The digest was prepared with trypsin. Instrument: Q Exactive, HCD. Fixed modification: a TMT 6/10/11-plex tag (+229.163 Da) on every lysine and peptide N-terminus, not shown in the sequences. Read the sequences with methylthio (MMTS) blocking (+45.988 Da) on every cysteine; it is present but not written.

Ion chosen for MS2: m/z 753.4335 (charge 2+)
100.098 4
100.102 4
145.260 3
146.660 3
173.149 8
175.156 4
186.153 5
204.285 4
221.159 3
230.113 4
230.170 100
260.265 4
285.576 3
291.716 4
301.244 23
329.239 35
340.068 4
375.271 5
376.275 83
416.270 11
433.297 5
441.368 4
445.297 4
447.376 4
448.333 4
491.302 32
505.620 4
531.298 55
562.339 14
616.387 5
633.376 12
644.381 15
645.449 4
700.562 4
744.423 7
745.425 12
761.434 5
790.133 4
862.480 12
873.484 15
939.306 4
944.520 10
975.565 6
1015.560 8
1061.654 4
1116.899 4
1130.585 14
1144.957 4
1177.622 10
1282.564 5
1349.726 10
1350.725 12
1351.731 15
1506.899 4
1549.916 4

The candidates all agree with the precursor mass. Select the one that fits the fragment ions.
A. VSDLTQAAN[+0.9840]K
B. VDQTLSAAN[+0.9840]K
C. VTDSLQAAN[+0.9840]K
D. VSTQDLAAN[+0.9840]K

A: VSDLTQAAN[+0.9840]K. Count the b and y ions that match: 17 for A, 10 for B, 12 for C and 11 for D.

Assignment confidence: 99%
Peak identities: 230.113 internal TQ, 230.170 tag ion, 301.244 a1, 329.239 b1, 376.275 y1, 416.270 b2, 491.302 y2, 531.298 b3, 562.339 y3, 616.387 a4, 633.376 y4, 644.381 b4, 744.423 precursor-H2O^2+, 745.425 b5, 761.434 y5, 862.480 y6, 873.484 b6, 944.520 b7, 975.565 y7, 1015.560 b8, 1130.585 b9, 1177.622 y9